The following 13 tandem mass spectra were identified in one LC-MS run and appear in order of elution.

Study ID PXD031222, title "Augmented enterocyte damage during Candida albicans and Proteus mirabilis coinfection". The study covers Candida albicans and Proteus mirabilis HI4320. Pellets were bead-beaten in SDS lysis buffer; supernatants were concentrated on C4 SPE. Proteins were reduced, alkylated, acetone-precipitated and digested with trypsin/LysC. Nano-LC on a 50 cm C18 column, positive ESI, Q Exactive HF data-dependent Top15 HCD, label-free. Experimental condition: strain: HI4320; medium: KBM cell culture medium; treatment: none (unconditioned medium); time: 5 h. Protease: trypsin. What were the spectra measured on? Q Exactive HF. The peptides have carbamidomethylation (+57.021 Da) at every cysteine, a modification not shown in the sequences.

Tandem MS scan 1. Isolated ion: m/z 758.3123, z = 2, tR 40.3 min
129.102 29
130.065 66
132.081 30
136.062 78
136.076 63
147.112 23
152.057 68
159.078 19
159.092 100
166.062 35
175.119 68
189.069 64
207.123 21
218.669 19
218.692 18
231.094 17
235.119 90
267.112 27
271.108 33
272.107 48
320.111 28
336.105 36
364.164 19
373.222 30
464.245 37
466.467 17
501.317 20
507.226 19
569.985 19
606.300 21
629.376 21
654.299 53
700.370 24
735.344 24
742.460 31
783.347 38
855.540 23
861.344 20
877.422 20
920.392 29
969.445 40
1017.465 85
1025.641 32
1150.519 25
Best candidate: MGM(+15.99)YPHEFSGGMR
Estimated probability: 90%
Could also be: M(+15.99)GMYPHEFSGGMR (5%)
Matched peaks, taking the likeliest candidate:
ion	m/z
imm(Y)	136.08
y1	175.12
b2	189.07
b3-CH4SO	272.11
b3	336.11
internal-PHE	364.16
y5	507.23
y6	654.30
y7	783.35
y8	920.39
y9	1017.47
Probable second peptide in the scan: TGDGCGLLLQKPTR [z=2] - b2 159.08, y3 373.22, y4 501.32, y5 629.38, y6 742.46, y7 855.54, y9 1025.64

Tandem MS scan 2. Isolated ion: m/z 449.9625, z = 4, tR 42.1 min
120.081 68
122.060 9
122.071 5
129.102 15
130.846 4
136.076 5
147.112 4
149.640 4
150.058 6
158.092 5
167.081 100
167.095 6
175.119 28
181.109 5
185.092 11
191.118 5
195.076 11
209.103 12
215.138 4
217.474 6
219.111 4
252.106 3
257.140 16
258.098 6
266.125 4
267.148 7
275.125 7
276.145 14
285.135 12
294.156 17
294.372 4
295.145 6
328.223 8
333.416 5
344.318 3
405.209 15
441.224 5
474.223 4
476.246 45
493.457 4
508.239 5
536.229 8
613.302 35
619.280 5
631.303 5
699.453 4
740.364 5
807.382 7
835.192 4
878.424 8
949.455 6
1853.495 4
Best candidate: EMGVHFFAAGHHATER
Estimated probability: 99%
Could also be: none
Matched peaks:
ion	m/z
imm(F)	120.08
y1-NH3	158.09
y1	175.12
internal-AGH	266.13
internal-GVH	294.16
y3	405.21
internal-GVHF	441.22
y4	476.25
b5-H2O	536.23
y5	613.30
y13++	740.36
y7	807.38
y8	878.42
y9	949.46

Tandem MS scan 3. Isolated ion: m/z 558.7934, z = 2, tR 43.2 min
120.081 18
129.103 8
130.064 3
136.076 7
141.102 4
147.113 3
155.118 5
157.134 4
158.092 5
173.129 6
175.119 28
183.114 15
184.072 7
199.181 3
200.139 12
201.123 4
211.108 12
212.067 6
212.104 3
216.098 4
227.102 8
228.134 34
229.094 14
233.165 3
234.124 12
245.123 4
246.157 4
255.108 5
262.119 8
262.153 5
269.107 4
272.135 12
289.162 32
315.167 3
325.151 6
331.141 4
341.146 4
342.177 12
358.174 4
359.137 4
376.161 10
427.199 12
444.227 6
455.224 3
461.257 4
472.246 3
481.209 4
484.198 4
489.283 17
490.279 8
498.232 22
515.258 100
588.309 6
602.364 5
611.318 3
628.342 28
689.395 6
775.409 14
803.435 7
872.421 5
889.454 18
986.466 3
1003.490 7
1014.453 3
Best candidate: INNFIPENR
Estimated probability: 99%
Could also be: none
Matched peaks:
ion	m/z
imm(F)	120.08
y1-NH3	158.09
y1	175.12
a2	200.14
b2-NH3	211.11
internal-PE	227.10
b2	228.13
internal-NN	229.09
internal-NF-CO	234.12
internal-NF	262.12
y2-NH3	272.14
y2	289.16
b3-NH3	325.15
internal-PEN	341.15
b3	342.18
internal-NNF	376.16
y4-NH3	498.23
y4	515.26
y5-NH3	611.32
y5	628.34
y6	775.41
y7-NH3	872.42
y7	889.45
y8-NH3	986.47
y8	1003.49
Probable second peptide in the scan: NTMHLNSANSINISR [z=3] - b2 216.10, y2 262.15, b4 484.20, y5 602.36, y6 689.40, y7 803.44

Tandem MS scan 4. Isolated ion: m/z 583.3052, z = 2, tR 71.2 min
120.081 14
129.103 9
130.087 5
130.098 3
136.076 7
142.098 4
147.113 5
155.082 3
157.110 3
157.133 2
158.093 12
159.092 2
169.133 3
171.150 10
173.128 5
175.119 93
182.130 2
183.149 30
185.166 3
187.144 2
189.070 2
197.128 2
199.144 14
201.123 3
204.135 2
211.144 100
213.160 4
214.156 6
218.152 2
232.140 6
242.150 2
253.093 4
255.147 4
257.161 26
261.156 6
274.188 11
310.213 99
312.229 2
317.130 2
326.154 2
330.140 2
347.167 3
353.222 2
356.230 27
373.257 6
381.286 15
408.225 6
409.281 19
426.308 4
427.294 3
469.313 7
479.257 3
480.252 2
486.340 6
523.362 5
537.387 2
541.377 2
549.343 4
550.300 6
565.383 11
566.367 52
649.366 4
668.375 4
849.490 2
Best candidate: MGQSLVAAFGGK
Estimated probability: 90%
Could also be: none
Matched peaks:
ion	m/z
imm(F)	120.08
y1-H2O	129.10
y1-NH3	130.09
y1	147.11
b2	189.07
y2	204.14
y3	261.16
b3	317.13
y4	408.23
y5	479.26
y6	550.30
y7	649.37
y9	849.49

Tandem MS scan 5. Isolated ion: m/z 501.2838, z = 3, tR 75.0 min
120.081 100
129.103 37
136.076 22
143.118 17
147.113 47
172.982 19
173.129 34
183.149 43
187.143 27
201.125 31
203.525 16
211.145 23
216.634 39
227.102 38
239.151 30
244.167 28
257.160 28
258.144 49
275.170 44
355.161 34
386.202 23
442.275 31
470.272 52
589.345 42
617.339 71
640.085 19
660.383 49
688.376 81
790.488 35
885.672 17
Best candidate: REALFAVTIPEQK
Estimated probability: 90%
Could also be: none
Matched peaks:
ion	m/z
imm(F)	120.08
y1-H2O	129.10
y1	147.11
internal-VT-CO	173.13
internal-IP-CO	183.15
internal-VT	201.13
internal-IP	211.15
internal-PE	227.10
y2-H2O	257.16
y2-NH3	258.14
y2	275.17
internal-PEQ	355.16
y3-H2O	386.20
a4	442.28
b4	470.27
a5	589.35
b5	617.34
a6	660.38
b6	688.38

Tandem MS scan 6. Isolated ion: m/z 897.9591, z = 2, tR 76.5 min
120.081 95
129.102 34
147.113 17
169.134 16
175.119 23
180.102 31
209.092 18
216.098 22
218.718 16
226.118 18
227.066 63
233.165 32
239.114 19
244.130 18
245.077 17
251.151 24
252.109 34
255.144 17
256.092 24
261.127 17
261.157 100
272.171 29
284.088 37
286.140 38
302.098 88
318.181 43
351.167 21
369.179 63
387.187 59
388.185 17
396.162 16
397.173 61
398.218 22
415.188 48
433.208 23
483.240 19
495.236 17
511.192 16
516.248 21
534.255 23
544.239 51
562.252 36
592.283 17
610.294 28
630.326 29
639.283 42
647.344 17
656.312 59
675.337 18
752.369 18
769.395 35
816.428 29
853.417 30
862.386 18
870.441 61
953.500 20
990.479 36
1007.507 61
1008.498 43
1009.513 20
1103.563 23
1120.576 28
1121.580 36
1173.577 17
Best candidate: EDGLFLLHTIGSNHNK
Estimated probability: 99%
Could also be: none
Matched peaks:
ion	m/z
imm(F)	120.08
y1-H2O	129.10
y1	147.11
b2-H2O	227.07
internal-HT	239.11
y2-NH3	244.13
b2	245.08
internal-LH	251.15
internal-NH	252.11
y2	261.16
b3-H2O	284.09
internal-DGL	286.14
b3	302.10
internal-GLF	318.18
a4	387.19
internal-GSNH	396.16
b4-H2O	397.17
y3	398.22
b4	415.19
internal-DGLF	433.21
y4-NH3	495.24
a5	534.26
b5-H2O	544.24
b5	562.25
y6-NH3	639.28
a6	647.34
y6	656.31
b6	675.34
y7-NH3	752.37
y7	769.40
y8-NH3	853.42
y8	870.44
y9-NH3	990.48
y9	1007.51
y10-NH3	1103.56
y10	1120.58
y10 13C	1121.58

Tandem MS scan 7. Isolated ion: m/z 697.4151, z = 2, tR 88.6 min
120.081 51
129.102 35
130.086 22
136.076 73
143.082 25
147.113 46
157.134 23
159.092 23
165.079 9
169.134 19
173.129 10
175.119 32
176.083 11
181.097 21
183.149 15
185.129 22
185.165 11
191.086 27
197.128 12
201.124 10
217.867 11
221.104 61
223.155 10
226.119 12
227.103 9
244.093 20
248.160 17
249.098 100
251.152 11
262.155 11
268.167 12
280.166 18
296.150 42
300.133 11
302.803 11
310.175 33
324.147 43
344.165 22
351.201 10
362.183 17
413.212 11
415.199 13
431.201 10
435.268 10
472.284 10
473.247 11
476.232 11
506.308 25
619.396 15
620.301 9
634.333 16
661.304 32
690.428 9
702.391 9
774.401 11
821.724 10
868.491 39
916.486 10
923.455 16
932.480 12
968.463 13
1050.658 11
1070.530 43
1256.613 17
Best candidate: M(+15.99)PVALIHALALTK
Estimated probability: 90%
Could also be: none
Matched peaks:
ion	m/z
y1-H2O	129.10
y1-NH3	130.09
y1	147.11
b2-CH4SO	181.10
y2	248.16
b3-CH4SO	280.17
b3	344.17
b4-CH4SO	351.20
b4	415.20
y10	1050.66

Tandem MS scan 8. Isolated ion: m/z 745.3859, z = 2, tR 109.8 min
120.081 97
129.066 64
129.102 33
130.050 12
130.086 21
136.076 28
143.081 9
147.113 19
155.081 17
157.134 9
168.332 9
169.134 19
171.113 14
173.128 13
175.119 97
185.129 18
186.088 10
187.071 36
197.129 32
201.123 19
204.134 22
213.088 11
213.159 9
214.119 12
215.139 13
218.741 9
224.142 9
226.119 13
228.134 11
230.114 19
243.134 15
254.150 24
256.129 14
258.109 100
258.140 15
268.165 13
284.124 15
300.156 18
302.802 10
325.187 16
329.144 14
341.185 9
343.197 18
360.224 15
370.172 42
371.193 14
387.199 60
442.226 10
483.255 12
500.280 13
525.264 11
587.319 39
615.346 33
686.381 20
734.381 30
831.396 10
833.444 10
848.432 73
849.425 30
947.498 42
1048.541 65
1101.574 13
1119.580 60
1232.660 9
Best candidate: AGELATVNFSLPDR
Estimated probability: 99%
Could also be: none
Matched peaks:
ion	m/z
imm(F)	120.08
b2	129.07
internal-LA-CO	157.13
internal-TV-CO	173.13
y1	175.12
internal-LA	185.13
internal-GE	187.07
internal-TV	201.12
internal-PD	213.09
internal-VN	214.12
internal-EL-CO	215.14
a3	230.11
internal-EL	243.13
b3	258.11
internal-GEL	300.16
a4	343.20
y3-NH3	370.17
b4	371.19
y3	387.20
b5	442.23
y4-NH3	483.26
y4	500.28
b6-H2O	525.26
y5	587.32
y6	734.38
y7-NH3	831.40
y7	848.43
y8	947.50
y9	1048.54
y10-H2O	1101.57
y10	1119.58
y11	1232.66

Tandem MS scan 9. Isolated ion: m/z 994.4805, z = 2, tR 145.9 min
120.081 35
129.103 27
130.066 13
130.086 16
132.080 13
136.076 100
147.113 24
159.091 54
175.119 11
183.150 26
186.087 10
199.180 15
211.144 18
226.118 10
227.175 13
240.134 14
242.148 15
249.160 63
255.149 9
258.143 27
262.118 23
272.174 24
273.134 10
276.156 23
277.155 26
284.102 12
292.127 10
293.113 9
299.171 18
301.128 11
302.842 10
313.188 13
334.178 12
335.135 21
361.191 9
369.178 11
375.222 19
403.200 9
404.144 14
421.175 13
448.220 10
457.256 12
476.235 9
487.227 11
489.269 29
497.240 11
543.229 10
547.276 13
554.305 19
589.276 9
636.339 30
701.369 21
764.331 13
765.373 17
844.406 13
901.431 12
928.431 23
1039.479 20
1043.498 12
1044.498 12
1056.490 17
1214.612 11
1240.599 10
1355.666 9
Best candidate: LYGNWNAIQYEFNVEK
Estimated probability: 99%
Could also be: none
Matched peaks:
ion	m/z
imm(F)	120.08
y1-H2O	129.10
y1-NH3	130.09
imm(Y)	136.08
y1	147.11
imm(W)	159.09
internal-NA	186.09
internal-IQ	242.15
a2	249.16
y2-H2O	258.14
internal-FN	262.12
internal-NW-CO	273.13
y2	276.16
b2	277.16
internal-QY	292.13
internal-YE	293.11
internal-NAI	299.17
internal-NW	301.13
internal-AIQ	313.19
b3	334.18
internal-YGN	335.14
y3	375.22
internal-QYE	421.18
b4	448.22
y4	489.27
y5	636.34
y6	765.37
y7	928.43
y8-NH3	1039.48
b9-NH3	1043.50
b9-NH3 13C	1044.50
y8	1056.49
y10	1240.60
Probable second peptide in the scan: FGVSAAAAVAVAAGPAEAAEEK [z=2] - y4 476.24, y5 547.28, y8 844.41, y9 901.43

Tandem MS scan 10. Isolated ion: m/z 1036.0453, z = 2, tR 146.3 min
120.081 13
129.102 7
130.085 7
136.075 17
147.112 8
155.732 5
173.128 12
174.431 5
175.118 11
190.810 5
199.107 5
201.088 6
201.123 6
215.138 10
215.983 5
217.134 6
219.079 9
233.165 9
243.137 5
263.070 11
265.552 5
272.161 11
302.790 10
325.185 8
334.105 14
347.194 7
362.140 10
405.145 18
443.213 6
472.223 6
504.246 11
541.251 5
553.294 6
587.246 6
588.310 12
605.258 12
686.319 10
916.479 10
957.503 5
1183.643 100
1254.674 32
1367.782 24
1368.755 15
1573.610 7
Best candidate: TVAAM(+15.99)DVLAPGIGEIIGGSQR
Estimated probability: 90%
Could also be: none
Matched peaks:
ion	m/z
a2	173.13
y1	175.12
b2	201.12
internal-AM(+15.99)	219.08
internal-M(+15.99)D	263.07
b3	272.16
b4-H2O	325.19
internal-AM(+15.99)D	334.11
internal-AAM(+15.99)D	405.15
b5-H2O	472.22
y5	504.25
b6-H2O	587.25
b6	605.26
b7-H2O	686.32
y9	916.48
y12	1183.64
y13	1254.67
y14	1367.78

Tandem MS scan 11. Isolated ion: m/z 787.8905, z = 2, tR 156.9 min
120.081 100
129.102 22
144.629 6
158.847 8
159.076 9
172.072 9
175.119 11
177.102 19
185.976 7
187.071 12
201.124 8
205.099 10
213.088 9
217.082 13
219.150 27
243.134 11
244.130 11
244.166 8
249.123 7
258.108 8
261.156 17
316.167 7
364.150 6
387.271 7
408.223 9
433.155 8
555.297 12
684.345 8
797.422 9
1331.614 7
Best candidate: VFDTSEVIEFFNK
Estimated probability: 90%
Could also be: none
Matched peaks:
ion	m/z
imm(F)	120.08
y1-H2O	129.10
internal-DT	217.08
a2	219.15
internal-IE	243.13
y2-NH3	244.13
y2	261.16
internal-FDT	364.15
y3	408.22
internal-DTSE	433.16
y4	555.30
y5	684.35
y6	797.42

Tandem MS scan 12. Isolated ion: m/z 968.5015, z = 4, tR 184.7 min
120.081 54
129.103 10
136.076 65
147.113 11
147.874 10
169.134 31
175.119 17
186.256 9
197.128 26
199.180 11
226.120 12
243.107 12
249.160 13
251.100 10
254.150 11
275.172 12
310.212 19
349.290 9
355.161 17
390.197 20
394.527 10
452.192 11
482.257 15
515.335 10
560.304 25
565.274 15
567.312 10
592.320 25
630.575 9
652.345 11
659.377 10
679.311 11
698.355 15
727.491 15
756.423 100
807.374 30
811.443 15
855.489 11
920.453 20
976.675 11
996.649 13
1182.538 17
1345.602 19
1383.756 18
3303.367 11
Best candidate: HAENINAGLFDYPVLMAADILLYQTNQVPVGIDQK
Estimated probability: 90%
Could also be: none
Matched peaks:
ion	m/z
imm(F)	120.08
y1-H2O	129.10
imm(Y)	136.08
y1	147.11
internal-PV-CO	169.13
internal-PV	197.13
internal-NQ	243.11
internal-PVG	254.15
y2	275.17
internal-PVL	310.21
y3	390.20
b4	452.19
internal-PVGID	482.26
y5	560.30
b5	565.27
y6	659.38
b6	679.31
y7	756.42
b8	807.37
y8	855.49
b9	920.45
b11	1182.54
b12	1345.60

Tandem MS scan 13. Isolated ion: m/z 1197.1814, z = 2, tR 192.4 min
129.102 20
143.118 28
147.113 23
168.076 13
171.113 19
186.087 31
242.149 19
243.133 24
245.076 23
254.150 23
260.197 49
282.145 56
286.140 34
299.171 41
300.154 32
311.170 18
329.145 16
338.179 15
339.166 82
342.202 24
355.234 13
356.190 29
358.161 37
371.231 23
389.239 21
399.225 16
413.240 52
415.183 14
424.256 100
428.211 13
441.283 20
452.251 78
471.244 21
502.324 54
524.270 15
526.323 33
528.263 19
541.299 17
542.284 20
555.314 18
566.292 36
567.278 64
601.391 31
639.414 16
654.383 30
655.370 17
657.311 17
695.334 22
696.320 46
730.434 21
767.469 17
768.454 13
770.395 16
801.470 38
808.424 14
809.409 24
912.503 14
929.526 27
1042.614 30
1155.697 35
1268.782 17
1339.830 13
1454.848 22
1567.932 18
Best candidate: QGLGIDELLDAILLQAEVLELK
Estimated probability: 99%
Could also be: none
Matched peaks:
ion	m/z
y1-H2O	129.10
internal-GL-CO	143.12
y1	147.11
b2-H2O	168.08
internal-GL	171.11
b2	186.09
internal-LQ	242.15
internal-EL	243.13
internal-DE	245.08
y2	260.20
b3-NH3	282.15
internal-GID	286.14
b3	299.17
internal-LDA	300.15
internal-QAE	329.15
b4-H2O	338.18
b4-NH3	339.17
internal-LLD	342.20
internal-LLQ	355.23
b4	356.19
internal-IDE	358.16
y3-H2O	371.23
y3	389.24
internal-LGID	399.23
internal-LLDA	413.24
internal-GIDE	415.18
internal-QAEV	428.21
b5-NH3	452.25
internal-IDEL	471.24
y4	502.32
b6-H2O	566.29
b6-NH3	567.28
y5	601.39
b7-H2O	695.33
b7-NH3	696.32
y6	730.43
y7	801.47
b8-H2O	808.42
b8-NH3	809.41
y8-NH3	912.50
y8	929.53
y9	1042.61
y10	1155.70
y11	1268.78
y12	1339.83
y13	1454.85
y14	1567.93